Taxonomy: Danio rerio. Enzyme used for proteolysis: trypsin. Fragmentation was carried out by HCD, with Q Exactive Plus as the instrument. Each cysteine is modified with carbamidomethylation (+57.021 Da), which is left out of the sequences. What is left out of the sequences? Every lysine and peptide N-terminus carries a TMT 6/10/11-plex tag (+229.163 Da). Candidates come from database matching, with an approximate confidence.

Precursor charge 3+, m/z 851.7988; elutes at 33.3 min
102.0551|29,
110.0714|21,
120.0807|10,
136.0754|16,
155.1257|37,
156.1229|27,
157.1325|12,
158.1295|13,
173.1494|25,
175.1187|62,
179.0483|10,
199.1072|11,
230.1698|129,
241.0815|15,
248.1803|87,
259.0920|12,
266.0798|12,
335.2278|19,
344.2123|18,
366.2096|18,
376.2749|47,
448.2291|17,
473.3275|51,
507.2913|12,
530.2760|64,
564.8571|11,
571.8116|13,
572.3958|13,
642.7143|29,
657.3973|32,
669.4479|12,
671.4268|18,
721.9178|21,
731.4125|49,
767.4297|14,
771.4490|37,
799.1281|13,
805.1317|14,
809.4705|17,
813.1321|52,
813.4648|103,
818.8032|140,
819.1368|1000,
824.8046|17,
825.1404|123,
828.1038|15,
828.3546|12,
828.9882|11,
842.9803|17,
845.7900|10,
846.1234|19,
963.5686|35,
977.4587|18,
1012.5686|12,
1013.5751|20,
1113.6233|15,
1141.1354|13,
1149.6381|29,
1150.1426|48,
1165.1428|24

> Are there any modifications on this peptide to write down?
Yes, the peptide has phosphorylation on S6.

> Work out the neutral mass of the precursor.
Mass (neutral) 2552.375 Da, computed as (m/z − 1.00728) × 3.

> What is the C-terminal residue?
Arginine, i.e. R.

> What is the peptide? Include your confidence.
NADKGS(+79.97)EGQKPIISWR - confident, 99%

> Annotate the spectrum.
{"p-98(3+)": 819.1368, "cleaved tag": 230.1698, "b3": 530.2760, "y1": 175.1187, "y6": 771.4490, "y13-98(2+)": 963.5686, "y9(2+)": 657.3973, "immonium E": 102.0551, "y10(2+)": 721.9178, "b6-98": 1013.5751, "p-17(3+)": 846.1234, "b1": 344.2123, "b10-98(2+)": 842.9803, "y3": 448.2291, "b7-98(2+)": 571.8116, "b6-98(2+)": 507.2913, "y7(2+)": 564.8571, "p-18(3+)": 845.7900}

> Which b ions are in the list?
b1 and b3.

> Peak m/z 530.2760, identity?
The peak at m/z 530.2760 is the ion b3, which here means the first 3 residues (NAD), charge 1+.

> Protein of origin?
alpha-1,2-Mannosidase (man1b1b, A5WWD5), residues 135 to 150.